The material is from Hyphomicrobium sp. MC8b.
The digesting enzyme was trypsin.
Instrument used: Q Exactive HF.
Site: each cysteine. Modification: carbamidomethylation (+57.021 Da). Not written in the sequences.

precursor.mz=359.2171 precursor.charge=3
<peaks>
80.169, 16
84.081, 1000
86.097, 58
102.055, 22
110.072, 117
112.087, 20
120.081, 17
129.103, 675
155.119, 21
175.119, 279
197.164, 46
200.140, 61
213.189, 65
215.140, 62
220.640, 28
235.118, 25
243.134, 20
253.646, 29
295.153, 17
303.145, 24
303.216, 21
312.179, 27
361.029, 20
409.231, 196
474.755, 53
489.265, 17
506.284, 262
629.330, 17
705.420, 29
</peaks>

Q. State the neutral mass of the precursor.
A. With 1.00728 as the proton mass, (m/z − 1.00728) × 3 = 1074.629 Da.

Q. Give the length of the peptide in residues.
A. 9 residues in total.

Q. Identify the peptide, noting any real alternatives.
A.
1. KLEAKPPHR (firm)

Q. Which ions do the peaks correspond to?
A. 175.119 [y1 +R], 312.179 [y2 +H], 409.231 [y3 +P], 506.284 [y4 +P], 253.646 [y4 2+], 705.420 [y6 +AK], 295.153 [y2-NH3], 84.081 [Imm-K-NH3], 86.097 [Imm-L/I], 102.055 [Imm-E], 110.072 [Imm-H], 112.087 [Imm-R-NH3]

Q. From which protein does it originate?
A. Probable potassium transport system protein Kup (kup, A0A1I7MWU7, Hyphomicrobium facile), residues 480 to 488; the same sequence is also encoded elsewhere (other genes: 1).

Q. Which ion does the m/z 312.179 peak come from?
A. The annotation at m/z 312.179 is y2, which stands for the last 2 residues (HR), charge 1+.

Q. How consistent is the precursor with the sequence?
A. The calculated value is m/z 359.2172, and the resulting error is -0.3 ppm.

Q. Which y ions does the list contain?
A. y1, y2, y3, y4 and y6.